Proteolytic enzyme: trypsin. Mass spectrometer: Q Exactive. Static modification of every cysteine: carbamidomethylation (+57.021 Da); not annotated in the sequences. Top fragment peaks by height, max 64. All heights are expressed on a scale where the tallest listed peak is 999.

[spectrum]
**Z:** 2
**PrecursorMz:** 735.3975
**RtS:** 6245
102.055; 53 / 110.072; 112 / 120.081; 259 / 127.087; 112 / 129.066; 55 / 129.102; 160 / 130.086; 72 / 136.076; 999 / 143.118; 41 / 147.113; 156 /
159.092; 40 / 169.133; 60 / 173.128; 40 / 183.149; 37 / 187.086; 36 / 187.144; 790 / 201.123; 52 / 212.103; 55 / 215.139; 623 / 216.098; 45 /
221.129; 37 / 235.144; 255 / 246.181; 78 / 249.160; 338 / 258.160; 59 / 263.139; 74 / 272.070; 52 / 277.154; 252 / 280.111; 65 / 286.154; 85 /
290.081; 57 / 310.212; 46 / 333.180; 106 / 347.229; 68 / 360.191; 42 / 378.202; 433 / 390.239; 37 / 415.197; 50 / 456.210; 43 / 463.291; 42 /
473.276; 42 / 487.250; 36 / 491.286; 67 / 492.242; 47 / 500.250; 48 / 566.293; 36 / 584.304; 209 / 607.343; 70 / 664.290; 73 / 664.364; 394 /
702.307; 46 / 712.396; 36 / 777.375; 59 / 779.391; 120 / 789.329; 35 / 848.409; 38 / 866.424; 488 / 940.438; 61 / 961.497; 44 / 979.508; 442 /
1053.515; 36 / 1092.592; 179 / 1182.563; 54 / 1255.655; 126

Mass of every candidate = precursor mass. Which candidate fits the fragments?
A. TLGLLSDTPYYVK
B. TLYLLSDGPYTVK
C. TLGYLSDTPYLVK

Result: B, TLYLLSDGPYTVK.

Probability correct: 0.99
Fragment annotation:
mz,ion
147.11,y1
246.18,y2
347.23,y3
607.34,y5
664.36,y6
779.39,y7
866.42,y8
979.51,y9
1092.59,y10
1255.66,y11
215.14,b2
378.20,b3
491.29,b4
129.10,y1-H2O
130.09,y1-NH3
848.41,y8-H2O
961.50,y9-H2O
360.19,b3-H2O
473.28,b4-H2O
187.14,a2
463.29,a4
173.13,internal LS-CO
201.12,internal LS
249.16,internal LY-CO
277.15,internal LY
390.24,internal LYL
136.08,Imm-Y